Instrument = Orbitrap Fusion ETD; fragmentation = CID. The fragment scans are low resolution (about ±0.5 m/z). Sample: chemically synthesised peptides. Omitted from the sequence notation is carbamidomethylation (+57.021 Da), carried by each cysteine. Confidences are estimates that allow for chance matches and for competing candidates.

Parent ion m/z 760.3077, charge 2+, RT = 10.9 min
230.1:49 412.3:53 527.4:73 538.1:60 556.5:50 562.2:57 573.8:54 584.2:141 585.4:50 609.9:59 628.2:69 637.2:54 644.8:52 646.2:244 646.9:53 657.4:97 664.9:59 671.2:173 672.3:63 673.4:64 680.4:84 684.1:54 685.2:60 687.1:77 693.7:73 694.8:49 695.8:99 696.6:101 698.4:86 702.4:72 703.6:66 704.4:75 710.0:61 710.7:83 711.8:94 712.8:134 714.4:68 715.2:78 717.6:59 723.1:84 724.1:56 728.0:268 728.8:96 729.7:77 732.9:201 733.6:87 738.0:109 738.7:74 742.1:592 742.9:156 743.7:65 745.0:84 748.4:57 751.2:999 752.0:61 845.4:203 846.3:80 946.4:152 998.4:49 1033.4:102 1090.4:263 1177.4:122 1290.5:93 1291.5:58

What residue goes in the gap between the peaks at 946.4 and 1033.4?
Gap: 87.0 | Match: serine (S) | Residue mass: 87.0

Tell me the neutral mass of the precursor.
Result 1518.601 Da; calc: (m/z − 1.00728) × 2.

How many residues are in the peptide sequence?
17 amino acid residues.

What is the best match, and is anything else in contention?
LDGGSGSTSSSGCHPGG, 99%

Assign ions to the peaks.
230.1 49 y3
412.3 53 b5-H2O
527.4 73 n/a
538.1 60 n/a
556.5 50 n/a
562.2 57 n/a
573.8 54 n/a
584.2 141 y6
585.4 50 y6+i
609.9 59 n/a
628.2 69 n/a
637.2 54 n/a
644.8 52 n/a
646.2 244 y15^2 or b14^2
646.9 53 n/a
657.4 97 n/a
664.9 59 n/a
671.2 173 y7
672.3 63 y7+i
673.4 64 n/a
680.4 84 n/a
684.1 54 n/a
685.2 60 n/a
687.1 77 n/a
693.7 73 n/a
694.8 49 n/a
695.8 99 n/a
696.6 101 n/a
698.4 86 n/a
702.4 72 n/a
703.6 66 n/a
704.4 75 n/a
710.0 61 n/a
710.7 83 n/a
711.8 94 n/a
712.8 134 n/a
714.4 68 n/a
715.2 78 n/a
717.6 59 n/a
723.1 84 n/a
724.1 56 n/a
728.0 268 n/a
728.8 96 n/a
729.7 77 n/a
732.9 201 n/a
733.6 87 n/a
738.0 109 n/a
738.7 74 n/a
742.1 592 n/a
742.9 156 n/a
743.7 65 n/a
745.0 84 n/a
748.4 57 n/a
751.2 999 precursor-H2O^2
752.0 61 n/a
845.4 203 y9
846.3 80 y9+i
946.4 152 y10
998.4 49 n/a
1033.4 102 y11
1090.4 263 y12
1177.4 122 y13
1290.5 93 b14
1291.5 58 n/a

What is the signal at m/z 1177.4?
Identity of m/z 1177.4: y13 - the last 13 residues (SGSTSSSGCHPGG), charge 1+.

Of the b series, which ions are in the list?
b14.